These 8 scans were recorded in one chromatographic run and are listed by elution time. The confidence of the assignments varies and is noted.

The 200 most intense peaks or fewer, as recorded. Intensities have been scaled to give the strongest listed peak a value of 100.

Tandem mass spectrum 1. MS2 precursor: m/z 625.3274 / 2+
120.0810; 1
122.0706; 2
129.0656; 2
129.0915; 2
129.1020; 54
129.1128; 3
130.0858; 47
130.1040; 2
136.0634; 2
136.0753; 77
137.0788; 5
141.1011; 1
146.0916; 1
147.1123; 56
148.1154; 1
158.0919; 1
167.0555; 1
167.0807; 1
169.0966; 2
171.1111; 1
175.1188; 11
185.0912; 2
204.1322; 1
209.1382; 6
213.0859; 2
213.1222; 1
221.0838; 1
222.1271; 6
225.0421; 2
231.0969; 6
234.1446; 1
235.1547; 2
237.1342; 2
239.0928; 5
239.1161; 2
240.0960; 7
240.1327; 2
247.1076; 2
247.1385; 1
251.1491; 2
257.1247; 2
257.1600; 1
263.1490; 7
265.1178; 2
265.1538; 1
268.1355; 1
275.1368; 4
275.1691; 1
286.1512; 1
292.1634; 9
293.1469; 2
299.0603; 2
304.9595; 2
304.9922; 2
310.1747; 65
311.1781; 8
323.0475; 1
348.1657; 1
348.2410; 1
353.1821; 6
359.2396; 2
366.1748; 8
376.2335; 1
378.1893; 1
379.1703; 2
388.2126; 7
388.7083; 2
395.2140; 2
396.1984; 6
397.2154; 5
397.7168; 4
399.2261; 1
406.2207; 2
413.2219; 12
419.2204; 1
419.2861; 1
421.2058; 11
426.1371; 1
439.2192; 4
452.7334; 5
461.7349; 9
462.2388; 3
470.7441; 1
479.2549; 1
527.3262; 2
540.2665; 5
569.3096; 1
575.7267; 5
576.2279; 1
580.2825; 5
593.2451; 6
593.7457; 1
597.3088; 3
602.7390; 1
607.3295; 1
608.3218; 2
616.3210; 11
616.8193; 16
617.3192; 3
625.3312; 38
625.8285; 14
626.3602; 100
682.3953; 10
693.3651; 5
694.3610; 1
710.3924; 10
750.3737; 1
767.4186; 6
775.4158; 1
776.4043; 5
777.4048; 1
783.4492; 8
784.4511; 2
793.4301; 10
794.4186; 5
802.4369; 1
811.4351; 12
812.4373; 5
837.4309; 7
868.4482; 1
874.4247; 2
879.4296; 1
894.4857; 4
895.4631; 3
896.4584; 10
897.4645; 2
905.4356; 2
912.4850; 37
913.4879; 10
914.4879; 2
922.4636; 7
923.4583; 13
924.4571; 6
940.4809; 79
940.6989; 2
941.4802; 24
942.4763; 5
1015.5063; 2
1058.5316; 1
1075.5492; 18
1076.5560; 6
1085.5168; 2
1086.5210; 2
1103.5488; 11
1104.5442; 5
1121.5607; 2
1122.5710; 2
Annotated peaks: 129.1020 = y1-H2O, 129.1128 = R immonium, 130.0858 = y1-NH3, 130.1040 = y1-H2O iso1, 136.0753 = Y immonium, 137.0788 = Y immonium iso1, 147.1123 = y1, 148.1154 = y1 iso1, 167.0807 = internal PS-H2O, 185.0912 = internal PS, 213.0859 = internal TE-H2O, 231.0969 = internal TE, 239.1161 = b2-H2O, 240.0960 = b2-NH3, 257.1247 = b2, 292.1634 = y2-H2O, 293.1469 = y2-NH3, 310.1747 = y2, 311.1781 = y2 iso1, 395.2140 = b3-H2O, 396.1984 = b3-NH3, 397.2154 = b7-H2O^2, 397.7168 = b7-H2O^2 iso1, 406.2207 = b7^2, 413.2219 = b3, 419.2204 = y7^2, 421.2058 = y3-H2O, 439.2192 = y3, 461.7349 = b8-H2O^2, 462.2388 = b8-H2O^2 iso1, 470.7441 = b8^2, 540.2665 = y4, 569.3096 = a5, 580.2825 = b5-NH3, 597.3088 = b5, 616.3210 = prec-H2O^2, 616.8193 = prec-NH3^2, 617.3192 = prec-NH3^2 iso1, 625.3312 = prec^2, 625.8285 = prec^2 iso1, 682.3953 = a6, 693.3651 = b6-NH3, 710.3924 = b6, 783.4492 = a7, 784.4511 = a7 iso1, 793.4301 = b7-H2O, 794.4186 = b7-NH3, 811.4351 = b7, 812.4373 = b7 iso1, 837.4309 = y7, 912.4850 = a8, 913.4879 = a8 iso1, 914.4879 = a8 iso2, 922.4636 = b8-H2O, 923.4583 = b8-NH3, 924.4571 = b8-NH3 iso1, 940.4809 = b8, 941.4802 = b8 iso1, 942.4763 = b8 iso2, 1075.5492 = a9, 1076.5560 = a9 iso1, 1085.5168 = b9-H2O, 1086.5210 = b9-NH3, 1103.5488 = b9, 1104.5442 = b9 iso1
Hits:
#1 QQRPSLTEYK (99%)
Chemical formula: C54H88N16O18 | Protein's organism: Mus musculus | Measured neutral mass: 1248.640 Da

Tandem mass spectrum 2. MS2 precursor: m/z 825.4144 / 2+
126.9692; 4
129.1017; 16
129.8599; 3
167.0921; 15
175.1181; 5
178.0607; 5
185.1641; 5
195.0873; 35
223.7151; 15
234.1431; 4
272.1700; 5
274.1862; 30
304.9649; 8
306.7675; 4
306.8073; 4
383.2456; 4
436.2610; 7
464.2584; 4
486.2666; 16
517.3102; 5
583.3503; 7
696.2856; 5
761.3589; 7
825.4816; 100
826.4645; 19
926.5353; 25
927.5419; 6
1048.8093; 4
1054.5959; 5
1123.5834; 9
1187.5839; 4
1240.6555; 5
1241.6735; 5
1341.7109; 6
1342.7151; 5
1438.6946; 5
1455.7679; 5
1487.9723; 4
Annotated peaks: 167.0921 = a2, 175.1181 = y1, 195.0873 = b2, 517.3102 = y5, 926.5353 = y9, 927.5419 = y9 iso1, 1054.5959 = y10, 1240.6555 = y12, 1341.7109 = y13, 1342.7151 = y13 iso1, 1455.7679 = y14
Hits:
#1 GHNTGEQPAQLGLATR (90%)
Chemical formula: C68H112N24O24 | Protein's organism: Mus musculus | Measured neutral mass: 1648.814 Da

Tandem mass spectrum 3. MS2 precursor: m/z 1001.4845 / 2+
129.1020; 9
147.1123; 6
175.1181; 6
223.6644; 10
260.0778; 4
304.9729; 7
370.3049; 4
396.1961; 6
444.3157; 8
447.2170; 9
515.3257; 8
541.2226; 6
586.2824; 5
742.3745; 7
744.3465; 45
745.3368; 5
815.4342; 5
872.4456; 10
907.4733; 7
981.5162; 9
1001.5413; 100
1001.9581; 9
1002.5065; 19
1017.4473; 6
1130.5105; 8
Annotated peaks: 129.1020 = y1-H2O, 147.1123 = y1, 447.2170 = y5, 541.2226 = internal PAEGGE, 744.3465 = y8, 872.4456 = y9, 1017.4473 = b9, 1130.5105 = b10
Hits:
#1 GTQHSDMFLLKPAEGGEGK (90%)
Chemical formula: C86H136N24O29S | Protein's organism: Mus musculus | Measured neutral mass: 2000.954 Da

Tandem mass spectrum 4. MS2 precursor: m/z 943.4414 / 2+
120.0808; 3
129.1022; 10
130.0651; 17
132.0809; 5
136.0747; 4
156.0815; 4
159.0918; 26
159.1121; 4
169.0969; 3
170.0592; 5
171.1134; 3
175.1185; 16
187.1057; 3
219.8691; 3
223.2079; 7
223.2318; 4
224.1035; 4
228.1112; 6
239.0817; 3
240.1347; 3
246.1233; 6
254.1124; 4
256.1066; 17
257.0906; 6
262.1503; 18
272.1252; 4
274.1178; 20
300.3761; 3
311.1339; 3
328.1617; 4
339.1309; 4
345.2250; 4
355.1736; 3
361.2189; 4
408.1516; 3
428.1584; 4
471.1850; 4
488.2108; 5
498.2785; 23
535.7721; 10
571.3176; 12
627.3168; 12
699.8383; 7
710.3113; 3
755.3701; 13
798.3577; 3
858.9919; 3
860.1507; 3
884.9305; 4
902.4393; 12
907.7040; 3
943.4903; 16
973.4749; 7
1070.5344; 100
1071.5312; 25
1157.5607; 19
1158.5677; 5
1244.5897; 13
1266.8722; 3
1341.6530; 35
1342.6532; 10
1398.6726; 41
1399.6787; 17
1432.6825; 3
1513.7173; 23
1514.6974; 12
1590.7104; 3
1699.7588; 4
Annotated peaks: 120.0808 = F immonium, 159.0918 = W immonium, 159.1121 = internal SV-CO, 169.0969 = internal PA, 175.1185 = y1, 187.1057 = internal SV, 246.1233 = a2, 256.1066 = b2-H2O, 262.1503 = y2, 272.1252 = internal VDG, 274.1178 = b2, 355.1736 = b3-H2O, 361.2189 = y3, 488.2108 = b4, 498.2785 = y4, 535.7721 = y9^2, 627.3168 = y5, 699.8383 = y13^2, 755.3701 = y6, 902.4393 = y7, 973.4749 = y8, 1070.5344 = y9, 1071.5312 = y9 iso1, 1157.5607 = y10, 1158.5677 = y10 iso1, 1244.5897 = y11, 1341.6530 = y12, 1342.6532 = y12 iso1, 1398.6726 = y13, 1399.6787 = y13 iso1, 1513.7173 = y14
Hits:
#1 WSVDGPSSPAFQEHVSR (99%)
Chemical formula: C83H120N24O27 | Protein's organism: Mus musculus | Measured neutral mass: 1884.868 Da

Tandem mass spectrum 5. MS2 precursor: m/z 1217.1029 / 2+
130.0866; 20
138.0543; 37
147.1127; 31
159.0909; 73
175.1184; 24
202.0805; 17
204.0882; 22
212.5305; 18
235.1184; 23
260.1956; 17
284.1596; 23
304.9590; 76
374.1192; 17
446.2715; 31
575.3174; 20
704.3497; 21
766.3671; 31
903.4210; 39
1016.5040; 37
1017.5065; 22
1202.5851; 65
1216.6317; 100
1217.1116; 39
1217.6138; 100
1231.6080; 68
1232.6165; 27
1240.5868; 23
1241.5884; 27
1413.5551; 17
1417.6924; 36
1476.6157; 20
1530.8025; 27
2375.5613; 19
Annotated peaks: 130.0866 = y1-NH3, 147.1127 = y1, 159.0909 = W immonium, 235.1184 = internal PH, 260.1956 = y2, 284.1596 = b3-H2O, 374.1192 = internal DEE, 446.2715 = y3, 575.3174 = y4, 704.3497 = y5, 766.3671 = b7, 903.4210 = b8, 1016.5040 = b9, 1017.5065 = b9 iso1, 1202.5851 = b10, 1231.6080 = y10, 1232.6165 = y10 iso1, 1417.6924 = y11, 1530.8025 = y12
Hits:
#1 TTVTEPHHIWPTLTDEEWIK (90%)
Chemical formula: C112H165N27O34 | Protein's organism: Mus musculus | Measured neutral mass: 2432.191 Da

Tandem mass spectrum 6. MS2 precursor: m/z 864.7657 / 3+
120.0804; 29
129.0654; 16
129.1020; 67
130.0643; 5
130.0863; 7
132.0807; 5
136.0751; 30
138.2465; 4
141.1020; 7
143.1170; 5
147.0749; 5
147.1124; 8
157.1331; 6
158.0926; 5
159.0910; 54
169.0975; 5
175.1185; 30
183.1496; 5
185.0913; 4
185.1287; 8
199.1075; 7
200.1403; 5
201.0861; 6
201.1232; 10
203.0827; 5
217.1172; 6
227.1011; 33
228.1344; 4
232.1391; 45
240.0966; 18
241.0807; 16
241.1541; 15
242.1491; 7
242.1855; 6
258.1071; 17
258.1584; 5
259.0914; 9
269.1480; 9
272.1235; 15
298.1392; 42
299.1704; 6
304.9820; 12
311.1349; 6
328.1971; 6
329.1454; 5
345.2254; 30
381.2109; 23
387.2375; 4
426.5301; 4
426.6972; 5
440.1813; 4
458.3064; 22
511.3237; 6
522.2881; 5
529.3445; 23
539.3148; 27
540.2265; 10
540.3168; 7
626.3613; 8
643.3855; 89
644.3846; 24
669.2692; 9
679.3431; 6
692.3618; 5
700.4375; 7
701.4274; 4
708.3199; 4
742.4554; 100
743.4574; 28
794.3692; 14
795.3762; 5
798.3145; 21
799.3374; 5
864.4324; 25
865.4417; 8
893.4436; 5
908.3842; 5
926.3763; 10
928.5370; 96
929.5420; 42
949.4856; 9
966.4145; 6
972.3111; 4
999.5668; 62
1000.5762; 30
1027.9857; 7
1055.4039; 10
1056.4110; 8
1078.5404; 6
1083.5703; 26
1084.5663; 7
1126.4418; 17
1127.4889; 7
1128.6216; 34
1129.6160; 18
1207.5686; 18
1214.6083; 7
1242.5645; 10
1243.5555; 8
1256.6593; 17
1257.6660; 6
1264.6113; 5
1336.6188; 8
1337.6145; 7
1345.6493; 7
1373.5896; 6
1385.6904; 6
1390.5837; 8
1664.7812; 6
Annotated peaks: 141.1020 = internal AP-CO, 157.1331 = internal AL-CO, 158.0926 = y1-NH3, 159.0910 = W immonium, 169.0975 = internal AP, 175.1185 = y1, 185.0913 = internal PS, 185.1287 = internal AL, 199.1075 = internal PE-CO, 201.0861 = internal EA, 227.1011 = internal PE, 232.1391 = y2, 240.0966 = internal EQ-H2O, 241.0807 = internal EE-H2O, 242.1855 = b2, 258.1071 = internal EQ, 259.0914 = internal EE, 298.1392 = internal PEA, 299.1704 = internal NAL, 311.1349 = internal QEA-H2O, 328.1971 = y3-NH3, 329.1454 = internal QEA, 345.2254 = y3, 458.3064 = y4, 511.3237 = a5, 522.2881 = b5-NH3, 529.3445 = y5, 539.3148 = b5, 540.2265 = internal PPSEE, 540.3168 = b5 iso1, 626.3613 = y6-NH3, 643.3855 = y6, 644.3846 = y6 iso1, 669.2692 = internal PPSEEE, 742.4554 = y7, 743.4574 = y7 iso1, 928.5370 = y8, 929.5420 = y8 iso1, 949.4856 = b9, 999.5668 = y9, 1000.5762 = y9 iso1, 1078.5404 = b10, 1128.6216 = y10, 1129.6160 = y10 iso1, 1207.5686 = b11, 1256.6593 = y11, 1257.6660 = y11 iso1, 1336.6188 = b12, 1337.6145 = b12 iso1, 1385.6904 = y12, 1664.7812 = b15
Hits:
#1 KLPEAPPSEEEEQEAWVNALLGR (99%)
Chemical formula: C114H178N30O39 | Protein's organism: Mus musculus | Measured neutral mass: 2591.275 Da

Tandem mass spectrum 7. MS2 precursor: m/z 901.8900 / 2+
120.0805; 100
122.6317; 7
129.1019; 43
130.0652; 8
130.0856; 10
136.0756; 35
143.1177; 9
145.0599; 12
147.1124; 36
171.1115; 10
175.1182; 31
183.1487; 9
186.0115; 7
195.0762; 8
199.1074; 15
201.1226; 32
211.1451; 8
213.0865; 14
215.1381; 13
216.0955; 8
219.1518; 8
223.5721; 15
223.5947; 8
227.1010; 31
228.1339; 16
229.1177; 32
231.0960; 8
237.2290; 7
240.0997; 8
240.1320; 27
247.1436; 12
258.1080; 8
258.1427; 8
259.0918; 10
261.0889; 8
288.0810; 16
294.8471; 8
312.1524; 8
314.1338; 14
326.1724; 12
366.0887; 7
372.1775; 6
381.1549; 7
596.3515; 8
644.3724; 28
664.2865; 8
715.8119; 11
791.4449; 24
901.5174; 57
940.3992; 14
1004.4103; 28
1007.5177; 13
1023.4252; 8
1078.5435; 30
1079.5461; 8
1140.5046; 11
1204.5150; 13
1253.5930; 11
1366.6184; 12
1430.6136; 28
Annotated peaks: 120.0805 = F immonium, 129.1019 = y1-H2O, 130.0856 = y1-NH3, 145.0599 = b2, 147.1124 = y1, 240.1320 = b3-H2O, 258.1427 = b3, 314.1338 = internal PES, 326.1724 = internal LDP, 715.8119 = y12^2, 940.3992 = y8-CH4SO, 1004.4103 = y8, 1204.5150 = y10, 1366.6184 = y12-CH4SO, 1430.6136 = y12
Hits:
#1 GSLDPESIFEM(ox)MESSK (50%)
#2 GSLDPESIFEMM(ox)ESSK (40%)
Protein's organism: Mus musculus | Measured neutral mass: 1801.765 Da

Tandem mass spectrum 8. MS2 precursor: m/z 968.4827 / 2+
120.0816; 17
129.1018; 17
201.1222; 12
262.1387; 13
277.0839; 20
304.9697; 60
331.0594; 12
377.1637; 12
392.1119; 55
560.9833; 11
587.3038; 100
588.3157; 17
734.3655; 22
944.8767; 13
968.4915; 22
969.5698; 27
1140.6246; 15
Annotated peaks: 120.0816 = F immonium, 129.1018 = y1-H2O, 201.1222 = internal LS, 262.1387 = y2, 277.0839 = b2, 377.1637 = y3, 392.1119 = b3, 587.3038 = y5, 734.3655 = y6
Hits:
#1 M(ox)EDLSLGDVLLFPIDDK (90%)
Chemical formula: C86H138N18O30S | Protein's organism: Mus musculus | Measured neutral mass: 1934.951 Da

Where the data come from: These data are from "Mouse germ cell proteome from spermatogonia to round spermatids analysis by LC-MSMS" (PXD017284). The sample was taken from Mus musculus. The sample: material: male germ cells; fraction: fraction 2. The enzyme used for digestion was trypsin. Which instrument and fragmentation? Q Exactive HF and HCD.